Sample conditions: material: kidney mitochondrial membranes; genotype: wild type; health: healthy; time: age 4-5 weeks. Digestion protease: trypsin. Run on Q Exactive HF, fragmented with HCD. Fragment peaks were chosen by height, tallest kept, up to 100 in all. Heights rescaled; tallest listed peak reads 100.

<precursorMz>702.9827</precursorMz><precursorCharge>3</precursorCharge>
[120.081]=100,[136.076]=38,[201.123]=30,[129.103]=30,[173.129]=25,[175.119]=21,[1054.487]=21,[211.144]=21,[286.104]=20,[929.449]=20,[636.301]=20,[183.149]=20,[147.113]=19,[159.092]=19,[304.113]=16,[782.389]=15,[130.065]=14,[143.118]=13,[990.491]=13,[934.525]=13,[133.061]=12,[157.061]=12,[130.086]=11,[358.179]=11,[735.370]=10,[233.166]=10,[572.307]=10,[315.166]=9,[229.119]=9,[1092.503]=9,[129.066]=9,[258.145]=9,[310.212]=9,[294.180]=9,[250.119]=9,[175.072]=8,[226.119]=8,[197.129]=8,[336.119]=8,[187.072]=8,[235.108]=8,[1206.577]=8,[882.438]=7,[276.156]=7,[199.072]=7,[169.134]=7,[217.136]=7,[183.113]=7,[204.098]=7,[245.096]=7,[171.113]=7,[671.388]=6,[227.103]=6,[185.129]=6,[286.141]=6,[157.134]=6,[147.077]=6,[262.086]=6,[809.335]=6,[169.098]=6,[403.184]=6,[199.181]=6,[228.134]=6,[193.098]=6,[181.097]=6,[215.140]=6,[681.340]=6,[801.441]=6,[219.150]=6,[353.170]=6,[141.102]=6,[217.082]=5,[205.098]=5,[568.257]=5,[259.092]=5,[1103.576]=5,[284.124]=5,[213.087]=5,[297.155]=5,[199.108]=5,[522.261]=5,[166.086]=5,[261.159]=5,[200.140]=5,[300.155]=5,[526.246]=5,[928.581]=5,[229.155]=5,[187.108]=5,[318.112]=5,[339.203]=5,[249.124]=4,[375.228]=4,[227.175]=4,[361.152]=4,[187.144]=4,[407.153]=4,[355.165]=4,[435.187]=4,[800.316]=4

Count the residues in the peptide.
Length: 19 residues.

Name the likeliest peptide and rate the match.
SSEVGYDAMLGDFVNM(ox)VEK (high, 99%)

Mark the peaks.
imm F = 120.081, y1-H2O = 129.103, y1-NH3 = 130.086, imm Y = 136.076, a2 = 147.077, y1 = 147.113, b2-H2O = 157.061, b2 = 175.072, y2-H2O = 258.145, y2 = 276.156, b3-H2O = 286.104, internal-EVG = 286.141, b3 = 304.113, internal-DAM = 318.112, internal-GYD = 336.119, internal-VNM(ox) = 361.152, y3 = 375.228, b4 = 403.184, internal-GYDA = 407.153, internal-VGYD = 435.187, y4 = 522.261, y5-CH4SO = 572.307, y5 = 636.301, y6 = 735.370, b8 = 809.335, y7 = 882.438, y9-CH4SO = 990.491, y9 = 1054.487, y10-CH4SO = 1103.576

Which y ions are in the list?
y1, y2, y3, y4, y5, y6, y7 and y9.

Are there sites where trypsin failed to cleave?
No.

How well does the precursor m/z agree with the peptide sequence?
With a calculated m/z of 702.9835, the error comes to -1.1 ppm.